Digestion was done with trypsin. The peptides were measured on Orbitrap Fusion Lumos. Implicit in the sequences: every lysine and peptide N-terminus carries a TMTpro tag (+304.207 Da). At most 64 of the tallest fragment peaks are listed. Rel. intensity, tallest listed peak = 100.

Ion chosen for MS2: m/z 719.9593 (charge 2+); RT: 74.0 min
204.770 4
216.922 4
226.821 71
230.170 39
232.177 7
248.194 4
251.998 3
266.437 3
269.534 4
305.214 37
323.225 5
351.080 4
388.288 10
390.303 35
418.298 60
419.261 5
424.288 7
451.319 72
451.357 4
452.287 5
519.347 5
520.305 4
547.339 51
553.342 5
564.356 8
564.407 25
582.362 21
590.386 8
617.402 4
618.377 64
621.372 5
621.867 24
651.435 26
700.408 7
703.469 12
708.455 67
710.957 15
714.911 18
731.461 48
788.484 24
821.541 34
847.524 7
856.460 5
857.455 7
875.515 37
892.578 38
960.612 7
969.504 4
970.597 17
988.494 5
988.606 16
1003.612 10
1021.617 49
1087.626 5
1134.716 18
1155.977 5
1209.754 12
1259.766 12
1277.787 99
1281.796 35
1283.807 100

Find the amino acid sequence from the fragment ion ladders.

The precursor appears at m/z 719.9593 with charge 2+; its neutral mass is 1437.904 Da.

y series | from C-terminus | start H2O + H+ (19.018):
y1 451.319: +432.301 = K(+304.21)
y2 564.407: +113.088 = L/I
y3 651.435: +87.028 = S
y4 708.455: +57.020 = G
y5 821.541: +113.086 = L/I
y6 892.578: +71.037 = A
y7 1021.617: +129.039 = E
Last y ion to MH+: 417.29 = L/I with the terminal +304.21

b fragments, read from the N-terminus, starting with one proton (1.007):
b1 418.298: +417.291 = L/I with the terminal +304.21
b2 547.339: +129.041 = E
b3 618.377: +71.038 = A
b4 731.461: +113.084 = L/I
b5 788.484: +57.023 = G
b6 875.515: +87.031 = S
b7 988.606: +113.091 = L/I
Subtract the last b ion from the whole peptide (MH+, less water): 432.29 = K(+304.21)

The matched peptide reads IEALGSLK and has a calculated mass of 1437.905 Da. The steps do not tell L from I, so the letters chosen there are not shown by the ladders.

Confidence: 99%
Matched peaks: y1 (451.32) | y2 (564.41) | y3 (651.44) | y4 (708.46) | y5 (821.54) | y6 (892.58) | y7 (1021.62) | b1 (418.30) | b2 (547.34) | b3 (618.38) | b4 (731.46) | b5 (788.48) | b6 (875.52) | b7 (988.61) | y7-H2O (1003.61) | a1 (390.30) | a2 (519.35) | a3 (590.39) | a4 (703.47) | a6 (847.52) | parent-H2O++ (710.96) | cleaved tag (305.21)